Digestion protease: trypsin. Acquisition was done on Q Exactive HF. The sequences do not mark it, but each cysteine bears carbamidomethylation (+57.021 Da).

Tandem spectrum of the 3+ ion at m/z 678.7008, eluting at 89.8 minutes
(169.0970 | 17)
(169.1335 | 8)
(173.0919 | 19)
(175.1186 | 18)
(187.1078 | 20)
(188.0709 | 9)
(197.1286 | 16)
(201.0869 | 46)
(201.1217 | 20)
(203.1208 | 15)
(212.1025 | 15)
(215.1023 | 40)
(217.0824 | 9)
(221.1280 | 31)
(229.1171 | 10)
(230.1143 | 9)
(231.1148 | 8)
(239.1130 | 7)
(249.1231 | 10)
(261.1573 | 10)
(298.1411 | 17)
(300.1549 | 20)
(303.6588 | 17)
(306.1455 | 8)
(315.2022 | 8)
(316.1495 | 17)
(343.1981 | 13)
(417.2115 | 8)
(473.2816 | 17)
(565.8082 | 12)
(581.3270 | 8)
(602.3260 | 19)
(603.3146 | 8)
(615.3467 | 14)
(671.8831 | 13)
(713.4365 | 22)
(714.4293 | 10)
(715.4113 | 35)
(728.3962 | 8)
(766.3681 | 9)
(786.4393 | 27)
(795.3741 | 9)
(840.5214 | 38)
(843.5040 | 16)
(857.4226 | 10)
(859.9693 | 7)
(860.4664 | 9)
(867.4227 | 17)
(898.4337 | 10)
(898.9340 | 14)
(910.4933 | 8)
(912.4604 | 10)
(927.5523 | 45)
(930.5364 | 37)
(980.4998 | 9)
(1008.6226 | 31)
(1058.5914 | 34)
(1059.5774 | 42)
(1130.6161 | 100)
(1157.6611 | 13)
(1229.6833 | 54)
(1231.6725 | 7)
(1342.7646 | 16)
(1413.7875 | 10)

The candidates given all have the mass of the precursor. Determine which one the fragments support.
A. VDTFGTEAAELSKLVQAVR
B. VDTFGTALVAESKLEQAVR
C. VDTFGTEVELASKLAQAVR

B = VDTFGTALVAESKLEQAVR. The b and y ion matches total 8 for A, 19 for B and 8 for C.

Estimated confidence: very high
Matched peaks: 175.1186 [y1]; 473.2816 [y4]; 602.3260 [y5]; 715.4113 [y6]; 843.5040 [y7]; 930.5364 [y8]; 1059.5774 [y9]; 1130.6161 [y10]; 565.8082 [y10++]; 1229.6833 [y11]; 615.3467 [y11++]; 1342.7646 [y12]; 671.8831 [y12++]; 1413.7875 [y13]; 786.4393 [y15++]; 859.9693 [y16++]; 910.4933 [y17++]; 215.1023 [b2]; 316.1495 [b3]; 298.1411 [b3-H2O]; 187.1078 [a2]; 173.0919 [int TA]; 212.1025 [int GTA-H2O]; 217.0824 [int DT]; 221.1280 [int TF-CO]; 230.1143 [int GTA]; 249.1231 [int TF]; 306.1455 [int TFG]; 343.1981 [int GTAL]; 860.4664 [y16++ isotope]
Probable co-eluting peptide: AEVMSPLQELIK [z=2] - 201.0869 [b2]; 300.1549 [b3]; 840.5214 [y7]; 927.5523 [y8]; 1058.5914 [y9]; 1157.6611 [y10]